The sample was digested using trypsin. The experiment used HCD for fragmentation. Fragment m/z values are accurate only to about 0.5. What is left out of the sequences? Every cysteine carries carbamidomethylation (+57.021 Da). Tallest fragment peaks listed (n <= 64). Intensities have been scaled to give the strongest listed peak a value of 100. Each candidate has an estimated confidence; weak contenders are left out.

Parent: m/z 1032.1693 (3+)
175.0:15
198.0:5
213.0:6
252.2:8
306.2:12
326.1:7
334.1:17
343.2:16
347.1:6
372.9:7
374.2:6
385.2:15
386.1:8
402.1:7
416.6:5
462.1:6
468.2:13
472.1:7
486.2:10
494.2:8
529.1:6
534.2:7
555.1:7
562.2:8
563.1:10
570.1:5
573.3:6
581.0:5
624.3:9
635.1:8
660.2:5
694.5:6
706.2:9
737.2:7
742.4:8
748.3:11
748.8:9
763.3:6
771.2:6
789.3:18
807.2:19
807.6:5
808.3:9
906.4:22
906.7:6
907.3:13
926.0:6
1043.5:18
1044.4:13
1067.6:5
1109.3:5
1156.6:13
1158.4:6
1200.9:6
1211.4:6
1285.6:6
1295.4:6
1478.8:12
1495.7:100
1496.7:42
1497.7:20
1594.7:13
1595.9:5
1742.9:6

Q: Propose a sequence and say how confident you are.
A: FWCSLPTADTSSFVPLELHVTAASSGASR
Reliability: 0.99
Alternatives: -

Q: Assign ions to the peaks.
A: 175.0 y1, 635.1 y7, 706.2 y8, 807.2 y9, 906.4 y10, 1043.5 y11, 1156.6 y12, 1285.6 y13, 1495.7 y15, 748.3 y15^2, 1594.7 y16, 1200.9 y24^2, 334.1 b2, 494.2 b3, 581.0 b4, 563.1 b4-H2O, 306.2 a2, 1044.4 y11 M+1, 1496.7 y15 M+1